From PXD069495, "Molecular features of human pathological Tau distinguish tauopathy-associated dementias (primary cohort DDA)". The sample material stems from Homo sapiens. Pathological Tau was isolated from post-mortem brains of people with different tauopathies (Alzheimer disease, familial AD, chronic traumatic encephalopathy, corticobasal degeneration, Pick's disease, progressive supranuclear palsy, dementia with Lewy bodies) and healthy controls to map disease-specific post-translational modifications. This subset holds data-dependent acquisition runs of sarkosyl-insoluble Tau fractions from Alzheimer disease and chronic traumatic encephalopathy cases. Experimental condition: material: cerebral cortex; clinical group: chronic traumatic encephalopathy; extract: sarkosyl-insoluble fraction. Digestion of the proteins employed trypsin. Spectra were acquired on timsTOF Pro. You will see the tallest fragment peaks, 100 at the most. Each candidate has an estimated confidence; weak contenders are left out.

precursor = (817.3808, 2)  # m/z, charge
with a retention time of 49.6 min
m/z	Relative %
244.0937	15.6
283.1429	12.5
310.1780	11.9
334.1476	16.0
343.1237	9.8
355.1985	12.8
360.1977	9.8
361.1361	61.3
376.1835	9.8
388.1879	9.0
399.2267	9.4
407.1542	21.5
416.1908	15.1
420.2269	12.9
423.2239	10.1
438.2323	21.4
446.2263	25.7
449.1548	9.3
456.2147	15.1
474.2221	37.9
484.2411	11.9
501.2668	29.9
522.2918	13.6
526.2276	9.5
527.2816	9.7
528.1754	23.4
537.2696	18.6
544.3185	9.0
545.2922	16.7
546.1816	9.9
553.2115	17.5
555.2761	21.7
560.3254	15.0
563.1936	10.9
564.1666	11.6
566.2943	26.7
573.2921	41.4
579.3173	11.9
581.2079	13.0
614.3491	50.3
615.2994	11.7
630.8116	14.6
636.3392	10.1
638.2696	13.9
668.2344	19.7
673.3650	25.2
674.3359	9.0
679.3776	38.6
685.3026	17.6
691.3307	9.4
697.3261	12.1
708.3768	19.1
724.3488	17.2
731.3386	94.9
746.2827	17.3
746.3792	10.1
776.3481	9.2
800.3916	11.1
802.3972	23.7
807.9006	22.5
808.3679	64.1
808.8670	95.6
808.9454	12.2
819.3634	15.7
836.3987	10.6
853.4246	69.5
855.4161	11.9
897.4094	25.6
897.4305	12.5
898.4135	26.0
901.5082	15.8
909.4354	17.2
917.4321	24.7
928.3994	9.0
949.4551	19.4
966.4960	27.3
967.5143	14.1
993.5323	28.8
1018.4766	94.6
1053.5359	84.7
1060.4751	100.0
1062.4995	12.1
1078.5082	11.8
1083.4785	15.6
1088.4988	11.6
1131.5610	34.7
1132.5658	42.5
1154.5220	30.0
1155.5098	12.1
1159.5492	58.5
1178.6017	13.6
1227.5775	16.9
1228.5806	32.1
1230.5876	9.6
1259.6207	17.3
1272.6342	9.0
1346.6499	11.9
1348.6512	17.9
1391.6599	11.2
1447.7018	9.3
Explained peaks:
y2+: 310.1780
y3+: 438.2323
y4+: 566.2943
y5+: 679.3776
y6+: 853.4246
y7+: 966.4960
y8+: 1053.5359
y8++: 527.2816
y9+: 1227.5775
b2+: 244.0937
b3+: 407.1542
b4+: 581.2079
b5+: 668.2344
y3-H2O+: 420.2269
y6-NH3+: 836.3987
b4-H2O+: 563.1936
b4-NH3+: 564.1666
a4+: 553.2115
p-H2O++: 808.3679
p-NH3++: 808.8670
Candidate: QDYC(pam)SIC(pam)LQQYK - very strong
Monoisotopic mass: 1632.7276 Da
Precursor mass error: +11.9 ppm
Explained intensity: 26%
Bonds covered: 9 of 11
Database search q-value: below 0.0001
Species: Homo sapiens
Observed mass: 1632.747 Da
Order not fixed by the main ion series: Q1-D2, Y11-K12
Apparently also in the isolation window: ALTSQLTDEELAQGR [z=2] - y3+ 360.1977, b5+ 501.2668, y5+ 544.3185, b6+ 614.3491, y6+ 673.3650, y8+ 917.4321, y9+ 1018.4766, y10+ 1131.5610, y11+ 1259.6207, b12+ 1272.6342, y12+ 1346.6499, y13+ 1447.7018